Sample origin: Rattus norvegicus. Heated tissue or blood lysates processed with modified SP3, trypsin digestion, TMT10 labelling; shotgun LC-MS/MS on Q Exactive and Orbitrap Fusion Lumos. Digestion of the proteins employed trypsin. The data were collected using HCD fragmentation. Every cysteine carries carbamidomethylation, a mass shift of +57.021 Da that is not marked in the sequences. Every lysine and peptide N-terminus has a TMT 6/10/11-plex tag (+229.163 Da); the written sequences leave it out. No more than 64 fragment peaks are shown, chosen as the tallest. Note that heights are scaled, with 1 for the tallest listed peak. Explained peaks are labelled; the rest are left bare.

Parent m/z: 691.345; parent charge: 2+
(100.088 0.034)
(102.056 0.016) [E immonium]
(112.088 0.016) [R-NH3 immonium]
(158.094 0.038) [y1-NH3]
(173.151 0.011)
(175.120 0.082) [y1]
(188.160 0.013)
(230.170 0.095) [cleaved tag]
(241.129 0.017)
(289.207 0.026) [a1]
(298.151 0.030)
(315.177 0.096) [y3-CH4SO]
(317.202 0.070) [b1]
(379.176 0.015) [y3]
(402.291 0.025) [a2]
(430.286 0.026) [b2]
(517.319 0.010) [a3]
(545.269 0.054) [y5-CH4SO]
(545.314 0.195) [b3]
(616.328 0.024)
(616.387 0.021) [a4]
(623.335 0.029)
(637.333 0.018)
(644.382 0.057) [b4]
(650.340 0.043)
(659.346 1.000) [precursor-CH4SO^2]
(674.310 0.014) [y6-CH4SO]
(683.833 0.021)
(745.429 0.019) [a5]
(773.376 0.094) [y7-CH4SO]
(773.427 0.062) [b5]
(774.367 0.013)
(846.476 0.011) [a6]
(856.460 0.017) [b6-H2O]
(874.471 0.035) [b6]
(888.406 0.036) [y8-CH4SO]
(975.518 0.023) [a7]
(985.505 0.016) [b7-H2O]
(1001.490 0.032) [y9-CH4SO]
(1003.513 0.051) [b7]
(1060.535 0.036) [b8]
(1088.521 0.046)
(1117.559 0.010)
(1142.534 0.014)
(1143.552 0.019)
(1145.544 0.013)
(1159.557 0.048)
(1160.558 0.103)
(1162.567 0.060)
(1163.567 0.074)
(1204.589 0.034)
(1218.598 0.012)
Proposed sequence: SIDVETEGM[Oxidation]R
Match confidence: near certain
Modified residues: oxidation on M9
Elemental formula: C53[13C]4H97N14[15N]O22S
Explained intensity: 77%
Bonds covered: 9 of 9
Protein's organism: Rattus norvegicus
Neutral mass: 1380.675 Da